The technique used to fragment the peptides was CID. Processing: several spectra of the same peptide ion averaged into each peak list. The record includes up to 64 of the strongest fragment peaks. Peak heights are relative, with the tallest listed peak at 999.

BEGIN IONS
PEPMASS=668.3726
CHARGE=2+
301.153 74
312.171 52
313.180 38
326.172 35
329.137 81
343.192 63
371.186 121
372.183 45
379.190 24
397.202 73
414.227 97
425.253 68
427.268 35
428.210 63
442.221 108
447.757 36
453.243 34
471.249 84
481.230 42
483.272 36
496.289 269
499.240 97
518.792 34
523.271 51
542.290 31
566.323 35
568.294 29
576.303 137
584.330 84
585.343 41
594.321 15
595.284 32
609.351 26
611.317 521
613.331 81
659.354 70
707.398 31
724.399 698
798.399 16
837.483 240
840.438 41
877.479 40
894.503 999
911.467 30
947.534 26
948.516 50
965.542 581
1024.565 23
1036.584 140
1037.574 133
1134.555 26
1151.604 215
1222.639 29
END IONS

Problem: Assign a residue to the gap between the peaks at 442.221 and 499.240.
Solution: gap=57.019; residue=glycine (G); residue mass=57.021

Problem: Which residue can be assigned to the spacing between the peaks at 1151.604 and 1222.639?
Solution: Observed difference: 71.035. Matching residue: alanine (A). Residue mass: 71.037.

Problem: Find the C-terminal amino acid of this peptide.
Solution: The residue is arginine (R).

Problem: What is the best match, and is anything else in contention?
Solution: LADAAGLIDAIHR (secure, 99%)

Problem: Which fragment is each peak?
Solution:
y2 312.171
internal AAGL 313.180
internal ADAA 329.137
a4 343.192
b4 371.186
b4 M+1 372.183
a5 414.227
y3 425.253
b5 442.221
y8++ 447.757
a6 471.249
b6-H2O 481.230
y9++ 483.272
y4 496.289
b6 499.240
y10++ 518.792
y11++ 576.303
b7-H2O 594.321
y5 611.317
precursor-H2O++ 659.354
b8-H2O 707.398
y6 724.399
y7 837.483
b9 840.438
y8-NH3 877.479
y8 894.503
b10 911.467
y9-H2O 947.534
y9-NH3 948.516
y9 965.542
b11 1024.565
y10 1036.584
y10 M+1 1037.574
y11-NH3 1134.555
y11 1151.604
y12 1222.639

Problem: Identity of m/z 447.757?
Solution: m/z 447.757 is identified as y8++, representing the last 8 residues (GLIDAIHR), charge 2+.

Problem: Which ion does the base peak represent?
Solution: m/z 894.503 represents y8, namely the last 8 residues (GLIDAIHR), charge 1+.

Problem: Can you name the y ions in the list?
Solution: y2, y3, y4, y5, y6, y7, y8, y9, y10, y11 and y12.